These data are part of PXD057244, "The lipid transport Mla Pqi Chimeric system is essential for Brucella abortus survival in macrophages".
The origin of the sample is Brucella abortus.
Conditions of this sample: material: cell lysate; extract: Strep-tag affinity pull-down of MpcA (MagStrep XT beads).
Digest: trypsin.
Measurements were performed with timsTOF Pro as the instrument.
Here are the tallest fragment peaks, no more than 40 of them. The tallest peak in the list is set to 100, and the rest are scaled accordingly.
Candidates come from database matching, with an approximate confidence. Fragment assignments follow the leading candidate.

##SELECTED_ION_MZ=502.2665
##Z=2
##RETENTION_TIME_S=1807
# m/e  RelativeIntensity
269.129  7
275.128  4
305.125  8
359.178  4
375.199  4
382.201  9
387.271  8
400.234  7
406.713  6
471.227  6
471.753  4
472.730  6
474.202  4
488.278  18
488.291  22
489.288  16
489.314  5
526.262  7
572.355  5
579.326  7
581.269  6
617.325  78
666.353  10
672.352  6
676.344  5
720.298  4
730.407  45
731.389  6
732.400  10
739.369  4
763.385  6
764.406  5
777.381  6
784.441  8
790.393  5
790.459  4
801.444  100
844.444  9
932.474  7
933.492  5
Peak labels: 375.199: y3+; 488.278: y4+; 617.325: y5+; 730.407: y6+; 801.444: y7+; 932.474: y8+
Best candidate: AMALELAER
Estimated confidence: 99%
Modifications: none; Theoretical neutral mass: 1002.5168 Da; Mass error: +1.6 ppm; Bonds covered: 6 of 8; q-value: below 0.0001; Protein match: Oxidoreductase, short-chain dehydrogenase/reductase family (BruAb2_0455, Q578Q6); Neutral mass: 1002.518 Da; Residues the ladder does not order: A7-R9